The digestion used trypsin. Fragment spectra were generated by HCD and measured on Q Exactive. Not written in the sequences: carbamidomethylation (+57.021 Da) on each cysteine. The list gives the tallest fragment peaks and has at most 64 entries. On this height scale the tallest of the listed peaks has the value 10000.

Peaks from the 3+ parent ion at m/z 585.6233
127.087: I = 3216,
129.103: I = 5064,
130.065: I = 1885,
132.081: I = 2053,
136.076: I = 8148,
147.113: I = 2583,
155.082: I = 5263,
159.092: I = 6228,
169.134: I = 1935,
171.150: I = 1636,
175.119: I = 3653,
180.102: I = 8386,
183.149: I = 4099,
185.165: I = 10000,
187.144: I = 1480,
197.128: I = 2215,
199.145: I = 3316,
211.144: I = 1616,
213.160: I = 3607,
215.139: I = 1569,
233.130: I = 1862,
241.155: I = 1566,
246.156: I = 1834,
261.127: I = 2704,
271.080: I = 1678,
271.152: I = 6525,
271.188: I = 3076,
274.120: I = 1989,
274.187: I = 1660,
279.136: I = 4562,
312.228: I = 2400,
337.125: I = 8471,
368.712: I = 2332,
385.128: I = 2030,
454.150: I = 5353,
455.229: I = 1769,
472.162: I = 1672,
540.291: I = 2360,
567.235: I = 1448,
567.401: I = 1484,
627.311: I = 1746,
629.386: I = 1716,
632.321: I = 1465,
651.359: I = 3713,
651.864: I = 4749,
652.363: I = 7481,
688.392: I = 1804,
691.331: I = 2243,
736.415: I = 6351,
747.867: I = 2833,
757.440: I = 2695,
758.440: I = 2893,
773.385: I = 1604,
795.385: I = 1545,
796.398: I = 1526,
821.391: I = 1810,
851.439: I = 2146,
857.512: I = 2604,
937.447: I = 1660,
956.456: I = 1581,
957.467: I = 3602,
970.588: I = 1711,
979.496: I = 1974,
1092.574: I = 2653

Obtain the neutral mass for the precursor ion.
From (m/z − 1.00728) × 3 we get 1753.848 Da.

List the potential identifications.
IM(ox)LECLQDPVHEVR
ID confidence: 0.99

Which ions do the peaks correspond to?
{"736.415": "y6", "175.119": "y1", "747.867": "y12(2+)", "261.127": "b2", "1092.574": "y9", "540.291": "y4", "368.712": "y6(2+)", "691.331": "y11(2+)", "197.128": "b2-64", "851.439": "y7", "979.496": "y8", "233.130": "a2", "821.391": "y13(2+)", "274.187": "y2"}

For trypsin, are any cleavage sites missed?
Zero missed sites.

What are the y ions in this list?
y1, y2, y4, y6, y7, y8, y9, y11, y12 and y13.

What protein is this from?
Importin subunit beta-2 (KAP104, P38217), residues 697 to 710.

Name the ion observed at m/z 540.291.
m/z 540.291 is labelled y4, which refers to the last 4 residues (HEVR), charge 1+.